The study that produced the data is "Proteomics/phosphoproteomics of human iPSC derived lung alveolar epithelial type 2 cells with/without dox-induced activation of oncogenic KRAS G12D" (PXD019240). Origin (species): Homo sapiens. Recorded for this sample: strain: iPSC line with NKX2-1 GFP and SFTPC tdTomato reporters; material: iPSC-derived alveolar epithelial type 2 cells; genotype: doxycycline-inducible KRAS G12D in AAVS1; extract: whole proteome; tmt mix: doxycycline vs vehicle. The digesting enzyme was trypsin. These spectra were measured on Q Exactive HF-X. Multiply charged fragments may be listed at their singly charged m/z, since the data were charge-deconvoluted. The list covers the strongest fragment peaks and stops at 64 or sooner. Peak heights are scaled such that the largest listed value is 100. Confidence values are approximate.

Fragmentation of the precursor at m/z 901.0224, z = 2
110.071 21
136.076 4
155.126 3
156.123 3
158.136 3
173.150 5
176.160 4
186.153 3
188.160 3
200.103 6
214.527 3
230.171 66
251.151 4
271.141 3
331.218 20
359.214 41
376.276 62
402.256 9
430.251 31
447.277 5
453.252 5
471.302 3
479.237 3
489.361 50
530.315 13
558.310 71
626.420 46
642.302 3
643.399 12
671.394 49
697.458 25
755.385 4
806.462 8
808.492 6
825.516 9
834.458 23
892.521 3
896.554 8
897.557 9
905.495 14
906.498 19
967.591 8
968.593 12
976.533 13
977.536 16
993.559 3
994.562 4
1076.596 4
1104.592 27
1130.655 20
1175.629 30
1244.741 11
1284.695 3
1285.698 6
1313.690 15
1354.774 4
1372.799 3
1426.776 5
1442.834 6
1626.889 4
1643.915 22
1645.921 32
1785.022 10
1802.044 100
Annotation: 376.276 -> y1 +K(+229.16); 489.361 -> y2 +L; 626.420 -> y3 +H; 697.458 -> y4 +A; 825.516 -> y5 +Q; 896.554 -> y6 +A; 967.591 -> y7 +A; 1130.655 -> y8 +Y; 1442.834 -> y11 +AQL; 359.214 -> b1 +(+229.16)-E; 430.251 -> b2 +A; 558.310 -> b3 +Q; 671.394 -> b4 +L; 834.458 -> b5 +Y; 905.495 -> b6 +A; 976.533 -> b7 +A; 1104.592 -> b8 +Q; 1175.629 -> b9 +A; 808.492 -> y5-17; 1354.774 -> y10-17; 331.218 -> a1; 402.256 -> a2; 530.315 -> a3; 643.399 -> a4; 806.462 -> a5; 1076.596 -> a8; 200.103 -> internal-AQ; 251.151 -> internal-HL; 271.141 -> internal-AAQ; 110.071 -> Imm-H; 136.076 -> Imm-Y; 230.171 -> intact tag; 977.536 -> b7 isotope
Putative peptide: (+229.16)-EAQLYAAQAHLK(+229.16) 99%
Mods: a TMT 6/10/11-plex tag on the N-terminus and a TMT 6/10/11-plex tag on K12; Theoretical neutral mass: 1800.0300 Da; Error: +0.2 ppm; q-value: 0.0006; Source protein: Nuclear autoantigenic sperm protein (NASP, P49321); Location: 536-547; Protein's organism: Homo sapiens; Precursor neutral mass: 1800.030 Da; Order not fixed by the main ion series: none